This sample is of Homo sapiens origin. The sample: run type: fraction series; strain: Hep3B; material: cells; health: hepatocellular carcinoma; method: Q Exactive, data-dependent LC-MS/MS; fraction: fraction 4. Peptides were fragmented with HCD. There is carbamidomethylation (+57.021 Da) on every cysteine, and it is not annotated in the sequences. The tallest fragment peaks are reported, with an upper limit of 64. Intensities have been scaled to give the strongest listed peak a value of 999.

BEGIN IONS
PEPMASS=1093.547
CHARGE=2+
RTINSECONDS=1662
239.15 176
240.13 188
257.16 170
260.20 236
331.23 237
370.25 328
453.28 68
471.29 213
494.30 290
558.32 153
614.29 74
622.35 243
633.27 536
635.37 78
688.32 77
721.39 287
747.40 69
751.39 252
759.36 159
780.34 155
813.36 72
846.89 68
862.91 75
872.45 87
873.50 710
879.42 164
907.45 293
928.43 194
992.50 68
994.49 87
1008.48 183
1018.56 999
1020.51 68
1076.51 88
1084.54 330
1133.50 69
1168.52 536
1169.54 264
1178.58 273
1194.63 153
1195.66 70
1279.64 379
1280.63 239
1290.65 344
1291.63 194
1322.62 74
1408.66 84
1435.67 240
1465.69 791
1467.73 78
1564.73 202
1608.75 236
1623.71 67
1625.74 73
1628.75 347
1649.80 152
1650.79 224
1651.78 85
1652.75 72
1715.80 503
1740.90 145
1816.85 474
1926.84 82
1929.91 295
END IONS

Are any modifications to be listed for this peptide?
No modification to report.

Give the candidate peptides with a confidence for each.
KQITSYGETCPGLEQYAIK (confident, 99%)

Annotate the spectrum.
[(239.15, "b2-18"), (240.13, "b2-17"), (257.16, "b2"), (260.20, "y2"), (331.23, "y3"), (370.25, "b3"), (453.28, "b4-18"), (471.29, "b4"), (494.30, "y4"), (558.32, "b5"), (622.35, "y5"), (721.39, "b6"), (751.39, "y6"), (846.89, "b15^2+"), (907.45, "b8"), (928.43, "b16^2+"), (1008.48, "b9"), (1018.56, "y9"), (1020.51, "b18^2+"), (1084.54, "precursor-18^2+"), (1168.52, "b10"), (1178.58, "y10"), (1279.64, "y11"), (1322.62, "b12"), (1408.66, "y12"), (1435.67, "b13"), (1465.69, "y13"), (1564.73, "b14"), (1628.75, "y14"), (1715.80, "y15"), (1816.85, "y16"), (1929.91, "y17")]

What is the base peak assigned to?
The m/z 1018.56 peak is y9, meaning the last 9 residues (PGLEQYAIK), charge 1+.

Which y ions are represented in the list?
y2, y3, y4, y5, y6, y9, y10, y11, y12, y13, y14, y15, y16 and y17.